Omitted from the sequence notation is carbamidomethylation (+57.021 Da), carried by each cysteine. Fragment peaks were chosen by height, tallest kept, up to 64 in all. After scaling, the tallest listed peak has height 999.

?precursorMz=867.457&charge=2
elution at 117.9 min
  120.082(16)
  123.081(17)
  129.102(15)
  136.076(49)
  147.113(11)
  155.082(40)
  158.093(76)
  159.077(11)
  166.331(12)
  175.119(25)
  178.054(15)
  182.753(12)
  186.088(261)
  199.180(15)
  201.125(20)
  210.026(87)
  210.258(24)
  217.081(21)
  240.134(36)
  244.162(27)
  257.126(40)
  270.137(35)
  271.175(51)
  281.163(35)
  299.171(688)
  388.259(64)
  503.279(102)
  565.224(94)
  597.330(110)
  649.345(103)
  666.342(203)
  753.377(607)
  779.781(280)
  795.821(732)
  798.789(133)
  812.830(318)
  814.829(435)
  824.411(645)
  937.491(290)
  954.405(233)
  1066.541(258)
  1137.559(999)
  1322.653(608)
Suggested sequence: NAIINAAELASYDQIK
Estimated confidence: confident, 99%
PTMs: none; Calculated monoisotopic mass: 1732.8996 Da; Intensity explained: 65%; Bond coverage: 12 of 15; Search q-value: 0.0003; Source protein: Uncharacterized protein (CHLRE_06g278750v5, A8J1X0); Residues: 181-196; Species: Chlamydomonas reinhardtii
Labelled peaks:
147.113: y1 +K
388.259: y3 +QI
503.279: y4 +D
666.342: y5 +Y
753.377: y6 +S
824.411: y7 +A
937.491: y8 +L
1066.541: y9 +E
1137.559: y10 +A
1322.653: y12 +NA
186.088: b2 +NA
299.171: b3 +I
597.330: b6 +INA
129.102: y1-H2O
281.163: b3-H2O
158.093: a2
271.175: a3
159.077: AS internal
257.126: NAA internal
136.076: immonium Y

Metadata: The sample is from Chlamydomonas reinhardtii. Sample details: material: isolated lipid droplets; treatment: nitrogen starvation; genotype: abhd1-2 knockout. Digestion was done with trypsin. Data were collected on Q Exactive HF.